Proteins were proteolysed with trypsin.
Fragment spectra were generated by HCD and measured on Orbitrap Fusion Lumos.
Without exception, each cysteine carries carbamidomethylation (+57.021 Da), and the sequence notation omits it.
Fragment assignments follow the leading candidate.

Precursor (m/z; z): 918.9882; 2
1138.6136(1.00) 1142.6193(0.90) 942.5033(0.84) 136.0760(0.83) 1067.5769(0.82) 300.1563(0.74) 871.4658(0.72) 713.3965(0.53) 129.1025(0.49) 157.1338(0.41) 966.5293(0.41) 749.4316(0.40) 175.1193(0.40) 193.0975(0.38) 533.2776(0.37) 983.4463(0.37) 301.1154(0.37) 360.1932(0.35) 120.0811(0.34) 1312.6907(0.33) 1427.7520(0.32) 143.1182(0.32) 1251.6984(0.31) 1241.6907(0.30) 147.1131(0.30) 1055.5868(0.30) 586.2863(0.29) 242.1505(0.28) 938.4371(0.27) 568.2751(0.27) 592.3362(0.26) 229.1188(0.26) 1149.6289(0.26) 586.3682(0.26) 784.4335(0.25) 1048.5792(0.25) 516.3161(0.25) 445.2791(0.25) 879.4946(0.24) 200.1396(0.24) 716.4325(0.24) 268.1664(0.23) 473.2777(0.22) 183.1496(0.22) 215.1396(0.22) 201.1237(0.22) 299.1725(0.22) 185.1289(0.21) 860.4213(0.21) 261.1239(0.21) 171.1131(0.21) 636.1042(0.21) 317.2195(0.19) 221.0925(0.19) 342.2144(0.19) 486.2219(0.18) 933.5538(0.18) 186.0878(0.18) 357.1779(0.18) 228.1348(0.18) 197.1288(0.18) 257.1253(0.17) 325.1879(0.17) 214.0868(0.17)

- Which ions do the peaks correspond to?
  147.1131: y1+; 317.2195: y3+; 445.2791: y4+; 516.3161: y5+; 716.4325: y7+; 879.4946: y8+; 966.5293: y9+; 1067.5769: y10+; 1138.6136: y11+; 1251.6984: y12+; 185.1289: b2+; 242.1505: b3+; 299.1725: b4+; 586.2863: b7+; 129.1025: y1-H2O+; 568.2751: b7-H2O+; 157.1338: a2+; 186.0878: internal GGA; 228.1348: internal LGG; 301.1154: internal GGAD; 136.0760: imm Y

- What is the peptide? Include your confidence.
    ALGGADTLATSYSLAQAVK - 0.99

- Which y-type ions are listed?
  y1, y3, y4, y5, y7, y8, y9, y10, y11 and y12.

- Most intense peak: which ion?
  The m/z 1138.6136 peak is y11+, meaning the last 11 residues (ATSYSLAQAVK), charge 1+.

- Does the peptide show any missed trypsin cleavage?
  Zero.